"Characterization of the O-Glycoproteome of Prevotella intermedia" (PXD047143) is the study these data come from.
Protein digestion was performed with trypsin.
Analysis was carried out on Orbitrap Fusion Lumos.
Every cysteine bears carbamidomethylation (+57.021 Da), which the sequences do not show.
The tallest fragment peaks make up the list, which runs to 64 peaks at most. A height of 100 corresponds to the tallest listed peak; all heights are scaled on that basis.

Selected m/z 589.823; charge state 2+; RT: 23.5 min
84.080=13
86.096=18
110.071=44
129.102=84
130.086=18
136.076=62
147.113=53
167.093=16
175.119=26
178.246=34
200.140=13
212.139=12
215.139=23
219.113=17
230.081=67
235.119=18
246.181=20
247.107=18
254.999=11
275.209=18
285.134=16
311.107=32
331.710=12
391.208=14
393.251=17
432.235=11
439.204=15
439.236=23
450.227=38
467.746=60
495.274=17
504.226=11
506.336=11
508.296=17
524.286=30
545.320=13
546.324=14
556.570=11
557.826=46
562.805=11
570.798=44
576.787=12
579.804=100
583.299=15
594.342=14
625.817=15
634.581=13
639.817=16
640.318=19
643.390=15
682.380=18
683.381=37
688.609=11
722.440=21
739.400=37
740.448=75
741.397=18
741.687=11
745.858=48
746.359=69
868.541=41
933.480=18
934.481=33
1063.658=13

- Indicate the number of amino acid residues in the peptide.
  Length: 9 residues.

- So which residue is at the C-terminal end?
  K (lysine).

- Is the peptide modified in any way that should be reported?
  Yes, it bears oxidation on M2.

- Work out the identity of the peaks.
  147.113 (y1), 246.181 (y2), 393.251 (y3), 506.336 (y4), 643.390 (y5), 740.448 (y6), 868.541 (y7), 508.296 (y8(2+)), 311.107 (b2), 439.204 (b3), 933.480 (b7), 129.102 (y1-H2O), 130.086 (y1-NH3), 247.107 (b2-CH4SO), 557.826 (parent-CH4SO(2+)), 495.274 (internal PHLF), 594.342 (internal PHLFV), 84.080 (imm. K-NH3), 86.096 (imm. L/I), 110.071 (imm. H), 136.076 (imm. Y)

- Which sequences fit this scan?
  YM[Oxidation]KPHLFVK
How sure: 0.99

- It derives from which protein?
  Lipocalin-like domain-containing protein (CTM62_06575, A0A2D3L7J4), residues 58 to 66 (not unique: other genes encoding it, 1).

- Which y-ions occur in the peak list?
  y1, y2, y3, y4, y5, y6, y7 and y8.

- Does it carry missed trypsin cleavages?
  Missed sites: 0.